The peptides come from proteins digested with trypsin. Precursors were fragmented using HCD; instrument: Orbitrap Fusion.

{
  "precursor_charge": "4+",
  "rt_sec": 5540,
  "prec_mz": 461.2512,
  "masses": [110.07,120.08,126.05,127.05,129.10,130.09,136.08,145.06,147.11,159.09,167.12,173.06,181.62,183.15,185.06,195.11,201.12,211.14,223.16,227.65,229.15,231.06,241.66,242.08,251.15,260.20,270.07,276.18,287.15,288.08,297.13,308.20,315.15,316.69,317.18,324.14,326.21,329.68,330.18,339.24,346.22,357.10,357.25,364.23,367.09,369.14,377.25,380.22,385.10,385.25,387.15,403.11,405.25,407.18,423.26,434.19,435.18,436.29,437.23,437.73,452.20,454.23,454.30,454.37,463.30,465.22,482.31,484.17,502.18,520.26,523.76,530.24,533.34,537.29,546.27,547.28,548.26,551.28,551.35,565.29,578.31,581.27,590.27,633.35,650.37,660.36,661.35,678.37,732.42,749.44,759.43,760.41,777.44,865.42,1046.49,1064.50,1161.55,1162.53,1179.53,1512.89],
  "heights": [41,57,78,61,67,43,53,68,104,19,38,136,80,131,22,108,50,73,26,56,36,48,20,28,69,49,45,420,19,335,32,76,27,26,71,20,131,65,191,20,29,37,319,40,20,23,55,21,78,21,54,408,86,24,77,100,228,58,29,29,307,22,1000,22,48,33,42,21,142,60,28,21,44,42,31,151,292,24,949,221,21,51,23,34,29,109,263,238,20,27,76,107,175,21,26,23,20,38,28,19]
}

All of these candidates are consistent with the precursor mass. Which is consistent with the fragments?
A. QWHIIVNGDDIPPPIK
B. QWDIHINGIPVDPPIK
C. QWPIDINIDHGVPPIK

A fits best.

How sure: 0.99
Peaks accounted for: 147.11: y1+, 260.20: y2+, 357.25: y3+, 454.30: y4+, 227.65: y4++, 551.35: y5+, 276.18: y5++, 315.15: b2+, 452.20: b3+, 565.29: b4+, 678.37: b5+, 777.44: b6+, 129.10: y1-H2O+, 130.09: y1-NH3+, 339.24: y3-H2O+, 436.29: y4-H2O+, 297.13: b2-H2O+, 434.19: b3-H2O+, 435.18: b3-NH3+, 547.28: b4-H2O+, 548.26: b4-NH3+, 660.36: b5-H2O+, 661.35: b5-NH3+, 759.43: b6-H2O+, 760.41: b6-NH3+, 380.22: b6-H2O++, 437.73: b7-NH3++, 523.76: b9-NH3++, 581.27: b10-NH3++, 287.15: a2+, 537.29: a4+, 650.37: a5+, 145.06: GD-CO internal, 167.12: PP-CO internal, 173.06: GD internal, 183.15: IP-CO internal, 195.11: PP internal, 211.14: IP internal, 223.16: HI-CO internal, 231.06: DD internal, 251.15: HI internal, 288.08: GDD internal, 308.20: IPP internal, 324.14: WH internal, 364.23: HII internal, 405.25: IPPP internal, 437.23: WHI internal, 463.30: HIIV internal, 110.07: imm. H, 159.09: imm. W